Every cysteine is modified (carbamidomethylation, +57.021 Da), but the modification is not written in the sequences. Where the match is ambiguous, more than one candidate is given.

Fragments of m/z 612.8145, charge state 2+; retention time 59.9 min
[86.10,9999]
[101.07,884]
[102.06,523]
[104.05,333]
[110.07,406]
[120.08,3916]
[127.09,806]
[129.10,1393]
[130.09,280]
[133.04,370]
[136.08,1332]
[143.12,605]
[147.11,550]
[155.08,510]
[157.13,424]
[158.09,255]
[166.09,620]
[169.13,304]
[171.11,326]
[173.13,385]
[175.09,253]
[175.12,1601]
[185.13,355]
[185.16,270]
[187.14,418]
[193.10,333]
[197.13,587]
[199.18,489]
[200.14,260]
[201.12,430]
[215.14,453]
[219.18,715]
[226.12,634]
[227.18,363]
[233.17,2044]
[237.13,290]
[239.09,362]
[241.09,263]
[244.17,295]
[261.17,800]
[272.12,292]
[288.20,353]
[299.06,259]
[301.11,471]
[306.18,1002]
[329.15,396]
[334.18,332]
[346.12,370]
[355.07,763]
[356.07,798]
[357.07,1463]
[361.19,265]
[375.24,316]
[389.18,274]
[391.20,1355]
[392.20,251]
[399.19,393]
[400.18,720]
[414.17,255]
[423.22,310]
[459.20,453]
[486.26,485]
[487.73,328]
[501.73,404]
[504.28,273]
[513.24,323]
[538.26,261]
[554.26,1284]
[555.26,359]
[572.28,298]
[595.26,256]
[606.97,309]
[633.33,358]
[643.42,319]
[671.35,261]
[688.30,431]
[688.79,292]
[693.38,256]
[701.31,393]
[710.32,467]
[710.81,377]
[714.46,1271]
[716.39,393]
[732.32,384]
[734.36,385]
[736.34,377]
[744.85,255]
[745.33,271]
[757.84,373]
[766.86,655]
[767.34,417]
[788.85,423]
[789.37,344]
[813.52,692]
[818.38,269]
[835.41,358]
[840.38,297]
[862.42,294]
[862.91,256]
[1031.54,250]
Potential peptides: {"GCQLLVYPGAF": "75%", "anything else": "25%"}
Labelled peaks:
86.10	immonium L/I
101.07	immonium Q
120.08	immonium F
133.04	immonium C(cam)
136.08	immonium Y
166.09	y1
226.12	PGA internal
237.13	y2
346.12	b3
391.20	y4
459.20	b4
554.26	y5
555.26	b5-NH3
572.28	b5
671.35	b6

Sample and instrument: The sample analysed here came from Homo sapiens. FFPE sections deparaffinized (xylene, ethanol series), lysed/reduced/alkylated at 99°C, trypsin digested, C18 desalted; EASY-nLC 1200 C18 75 min gradient on Q Exactive HF-X, DDA, HCD. Recorded for this sample: material: kidney biopsy, formalin-fixed paraffin-embedded; clinical group: focal segmental glomerulosclerosis (children). The digesting enzyme was trypsin. Fragmentation was done with HCD.